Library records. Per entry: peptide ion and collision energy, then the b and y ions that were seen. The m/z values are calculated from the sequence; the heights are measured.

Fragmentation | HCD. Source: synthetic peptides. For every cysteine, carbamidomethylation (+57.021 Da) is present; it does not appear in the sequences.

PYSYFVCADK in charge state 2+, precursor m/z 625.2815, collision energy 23
147.113|8 y1 / 261.123|62 b2 / 333.177|5 y3 / 348.155|25 b3
493.208|18 y4 / 511.219|5 b4 / 576.755|4 y9++ / 592.276|13 y5
658.287|6 b5 / 739.344|23 y6 / 757.356|6 b6 / 902.408|21 y7
989.440|100 y8 / 1103.450|4 b9 / 1152.503|25 y9

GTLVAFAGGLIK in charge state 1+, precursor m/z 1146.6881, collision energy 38
147.113|79 y1 / 159.076|18 b2 / 260.197|92 y2 / 272.160|94 b3
371.229|62 b4 / 373.281|21 y3 / 430.302|52 y4 / 442.266|45 b5
487.324|100 y5 / 558.361|55 y6 / 589.334|8 b6 / 705.429|33 y7
774.414|9 b9 / 776.466|22 y8 / 875.535|4 y9

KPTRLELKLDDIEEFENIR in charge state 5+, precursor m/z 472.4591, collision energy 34
175.119|97 y1 / 226.155|4 b2 / 242.156|2 b4++ / 288.203|42 y2
398.912|3 b10+++ / 402.246|100 y3 / 437.254|15 b11+++ / 517.963|7 b13+++
531.289|60 y4 / 560.977|5 b14+++ / 597.864|18 b10++ / 655.377|31 b11++
678.357|13 y5 / 711.919|16 b12++ / 725.430|7 b6 / 776.441|15 b13++
838.515|8 b7 / 840.962|6 b14++